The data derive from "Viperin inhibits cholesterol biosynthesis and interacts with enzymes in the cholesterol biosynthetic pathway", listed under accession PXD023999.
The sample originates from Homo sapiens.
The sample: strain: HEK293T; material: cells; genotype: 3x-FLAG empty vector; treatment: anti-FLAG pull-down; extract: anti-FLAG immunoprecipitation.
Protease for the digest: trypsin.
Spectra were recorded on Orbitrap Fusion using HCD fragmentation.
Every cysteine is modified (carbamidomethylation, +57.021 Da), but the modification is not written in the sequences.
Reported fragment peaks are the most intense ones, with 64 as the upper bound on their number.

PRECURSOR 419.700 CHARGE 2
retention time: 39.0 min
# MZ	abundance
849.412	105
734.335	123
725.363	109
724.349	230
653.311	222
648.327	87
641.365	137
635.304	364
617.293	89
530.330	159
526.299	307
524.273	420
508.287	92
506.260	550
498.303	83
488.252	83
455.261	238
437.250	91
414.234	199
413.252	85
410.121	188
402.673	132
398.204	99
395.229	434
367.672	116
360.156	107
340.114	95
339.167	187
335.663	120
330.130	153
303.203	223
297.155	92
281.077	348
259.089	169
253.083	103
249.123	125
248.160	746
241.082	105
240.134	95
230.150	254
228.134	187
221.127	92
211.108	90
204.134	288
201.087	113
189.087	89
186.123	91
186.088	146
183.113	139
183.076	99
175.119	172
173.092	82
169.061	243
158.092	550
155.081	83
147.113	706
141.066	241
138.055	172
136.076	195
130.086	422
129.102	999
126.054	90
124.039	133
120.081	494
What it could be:
1. NAEEFTK, very high, 99%
Chemical formula: C36H55N9O14 | Matched intensity: 55% | Bonds covered: 6 of 6 | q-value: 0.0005 | Stretches of unproven order: none
Ion assignments:
mz,ion
120.081,F immonium
129.102,y1-H2O+
130.086,y1-NH3+
147.113,y1+
158.092,a2+
169.061,b2-NH3+
173.092,AE-CO internal
183.076,AE-H2O internal
186.088,b2+
201.087,AE internal
221.127,FT-CO internal
230.150,y2-H2O+
248.160,y2+
249.123,FT internal
330.130,AEE internal
395.229,y3+
506.260,y4-H2O+
524.273,y4+
635.304,y5-H2O+
653.311,y5+
724.349,y6+